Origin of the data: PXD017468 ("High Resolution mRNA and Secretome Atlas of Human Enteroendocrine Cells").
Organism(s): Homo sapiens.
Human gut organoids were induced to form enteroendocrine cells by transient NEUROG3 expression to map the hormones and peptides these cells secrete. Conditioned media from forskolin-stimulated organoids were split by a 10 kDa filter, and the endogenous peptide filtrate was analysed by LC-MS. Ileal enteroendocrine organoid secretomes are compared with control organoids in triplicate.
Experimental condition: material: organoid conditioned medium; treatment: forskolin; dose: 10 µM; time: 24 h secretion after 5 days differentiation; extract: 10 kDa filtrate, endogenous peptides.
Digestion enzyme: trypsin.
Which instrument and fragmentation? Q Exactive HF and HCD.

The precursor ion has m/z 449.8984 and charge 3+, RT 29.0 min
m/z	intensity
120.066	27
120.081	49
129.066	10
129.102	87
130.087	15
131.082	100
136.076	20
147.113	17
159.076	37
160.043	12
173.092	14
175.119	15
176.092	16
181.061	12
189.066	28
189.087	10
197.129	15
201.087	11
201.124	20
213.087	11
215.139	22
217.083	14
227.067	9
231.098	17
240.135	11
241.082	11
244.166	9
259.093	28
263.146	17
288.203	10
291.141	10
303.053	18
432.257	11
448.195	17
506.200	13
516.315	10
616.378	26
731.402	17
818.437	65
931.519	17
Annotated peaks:
147.113	y1
432.257	y3
616.378	y5
731.402	y6
818.437	y7
931.519	y8
159.076	b2
129.102	y1-H2O
130.087	y1-NH3
131.082	a2
Best match: SAEEISDAIREK
Match confidence: 99%
Elemental formula: C55H94N16O23
Calculated monoisotopic mass: 1346.6678 Da
Error: +4.1 ppm
Bonds covered: 7 of 11
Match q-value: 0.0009
Protein's organism: Homo sapiens
Neutral mass: 1346.673 Da
Peptide ends: one end was not made by the enzyme
Residues whose order the peaks leave open: S1-A2, A8-I9, R10-E11